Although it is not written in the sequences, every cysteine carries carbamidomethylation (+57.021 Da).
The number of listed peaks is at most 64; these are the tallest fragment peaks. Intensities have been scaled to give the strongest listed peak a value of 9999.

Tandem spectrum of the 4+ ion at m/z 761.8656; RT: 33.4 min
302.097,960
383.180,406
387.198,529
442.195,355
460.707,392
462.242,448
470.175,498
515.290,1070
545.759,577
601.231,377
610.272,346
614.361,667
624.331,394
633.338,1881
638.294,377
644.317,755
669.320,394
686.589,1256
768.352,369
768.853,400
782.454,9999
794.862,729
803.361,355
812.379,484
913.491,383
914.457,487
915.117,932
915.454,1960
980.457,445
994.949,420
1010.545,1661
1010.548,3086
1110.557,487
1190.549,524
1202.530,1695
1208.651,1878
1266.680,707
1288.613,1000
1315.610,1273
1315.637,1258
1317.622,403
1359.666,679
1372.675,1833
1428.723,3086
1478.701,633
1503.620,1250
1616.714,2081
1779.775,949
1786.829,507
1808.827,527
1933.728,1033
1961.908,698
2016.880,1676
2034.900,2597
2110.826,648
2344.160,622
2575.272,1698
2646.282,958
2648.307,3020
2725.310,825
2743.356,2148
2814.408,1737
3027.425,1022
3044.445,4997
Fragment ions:
| m/z | ion |
|---|---|
| 387.20 | y3 |
| 515.29 | y4 |
| 614.36 | y5 |
| 782.45 | y7 |
| 913.49 | y8 |
| 1010.55 | y9 |
| 1208.65 | y11 |
| 633.34 | y12 2+ |
| 1428.72 | y13 |
| 914.46 | y17 2+ |
| 2575.27 | y24 |
| 2646.28 | y25 |
| 2743.36 | y26 |
| 915.12 | y26 3+ |
| 686.59 | y26 4+ |
| 2814.41 | y27 |
| 302.10 | b3 |
| 601.23 | b6 |
| 1503.62 | b15 |
| 1616.71 | b16 |
| 1779.78 | b17 |
| 2034.90 | b20 |
| 624.33 | y12-H2O 2+ |
| 2725.31 | y26-H2O |
| 2016.88 | b20-H2O |
| 3044.45 | precursor |
| 915.45 | y26 3+ isotope |
Interpretation: DDAPAMTAGHHIGDNIYGPTPMPAVKPDR
Confidence in the match: 0.99
Modified residues: none
Chemical formula: C131H202N38O42S2
Calculated mass: 3043.4280 Da
Precursor mass error: +1.7 ppm
Bonds covered: 16 of 28
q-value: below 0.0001
Species: Caulobacter vibrioides
Order not fixed by the main ion series: T7-I12, G13-N15, P19-T20, P23-A24, P27-R29

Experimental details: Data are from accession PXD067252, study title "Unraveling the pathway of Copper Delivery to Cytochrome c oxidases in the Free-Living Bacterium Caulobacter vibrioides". The analysed material came from Caulobacter vibrioides NA1000. Experimental condition: strain: NA1000; material: whole cells. The proteins underwent trypsin digestion. Instrument = timsTOF Pro.